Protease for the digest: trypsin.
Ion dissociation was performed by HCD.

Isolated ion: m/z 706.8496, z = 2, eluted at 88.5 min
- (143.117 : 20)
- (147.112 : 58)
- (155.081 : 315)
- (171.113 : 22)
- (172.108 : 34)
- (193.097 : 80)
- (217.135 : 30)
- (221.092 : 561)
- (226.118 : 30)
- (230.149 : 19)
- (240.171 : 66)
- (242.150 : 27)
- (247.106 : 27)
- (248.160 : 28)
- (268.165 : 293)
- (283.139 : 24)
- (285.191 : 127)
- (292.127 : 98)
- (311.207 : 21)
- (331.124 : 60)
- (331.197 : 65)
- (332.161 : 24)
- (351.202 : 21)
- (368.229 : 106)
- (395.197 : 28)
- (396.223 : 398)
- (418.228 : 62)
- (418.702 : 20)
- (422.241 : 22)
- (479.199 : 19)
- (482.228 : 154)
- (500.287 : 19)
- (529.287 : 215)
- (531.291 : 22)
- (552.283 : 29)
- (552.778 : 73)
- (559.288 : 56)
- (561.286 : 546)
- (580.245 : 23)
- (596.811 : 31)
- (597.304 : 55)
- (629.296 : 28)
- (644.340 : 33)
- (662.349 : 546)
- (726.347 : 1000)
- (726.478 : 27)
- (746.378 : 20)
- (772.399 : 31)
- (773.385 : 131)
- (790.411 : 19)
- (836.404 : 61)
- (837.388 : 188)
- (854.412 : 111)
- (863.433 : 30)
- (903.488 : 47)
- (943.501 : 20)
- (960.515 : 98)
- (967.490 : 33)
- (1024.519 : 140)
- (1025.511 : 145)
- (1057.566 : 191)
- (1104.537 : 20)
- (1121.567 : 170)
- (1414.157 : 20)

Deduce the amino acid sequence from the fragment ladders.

Precursor record: m/z 706.8496 | charge 2+ | neutral mass 1411.685 Da.

y series | from C-terminus | start H2O + H+ (19.018):
y1 147.112: +128.094 = K
y2 248.160: +101.048 = T
y3 395.197: +147.037 = M(+15.99)
y4 482.228: +87.031 = S
y5 629.296: +147.068 = F
y6 726.347: +97.051 = P
y7 854.412: +128.065 = Q
y8 967.490: +113.078 = L/I
y9 1024.519: +57.029 = G
y10 1121.567: +97.048 = P
From the final y ion to the full peptide (MH+): 291.12 = a gap, perhaps Q + Y

b-ion ladder, read starting at the N-terminus, from a single proton (1.007):
b2 221.092: +220.085 = a gap, perhaps G + Y
b3 292.127: +71.035 = A
b? 559.288: +267.161 = unidentified residues

Combined: [220.085 Da]APGLQPFSM(ox)TK. These steps give only the mass of each gap. Mass does not tell L from I, so L stands for either.

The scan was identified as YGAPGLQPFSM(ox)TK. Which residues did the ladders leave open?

The gap of 220.085 is YG, calculated 220.085.
The peptide's calculated mass is 1411.681 Da.

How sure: very high, 99%
Annotation: int(GL-CO) at 143.117 | y1 at 147.112 | int(PG) at 155.081 | int(GL) at 171.113 | a2 at 193.097 | b2 at 221.092 | int(QP) at 226.118 | y2-H2O at 230.149 | int(LQ) at 242.150 | y2 at 248.160 | int(PGL) at 268.165 | int(GAPG) at 283.139 | b3 at 292.127 | y3-CH4SO at 331.197 | int(PFS) at 332.161 | y3 at 395.197 | int(PGLQ) at 396.223 | y4-CH4SO at 418.228 | y7-H2O++ at 418.702 | int(PFSM(ox)) at 479.199 | y4 at 482.228 | y10-CH4SO++ at 529.287 | a6 at 531.291 | y10-H2O++ at 552.283 | y10-NH3++ at 552.778 | b6 at 559.288 | y10++ at 561.286 | int(PFSM(ox)T) at 580.245 | y11++ at 596.811 | y5 at 629.296 | y6-CH4SO at 662.349 | y6 at 726.347 | y7-CH4SO at 790.411 | y7-H2O at 836.404 | y7-NH3 at 837.388 | y7 at 854.412 | y8-CH4SO at 903.488 | y9-CH4SO at 960.515 | y8 at 967.490 | y9 at 1024.519 | y10-CH4SO at 1057.566 | y10-NH3 at 1104.537 | y10 at 1121.567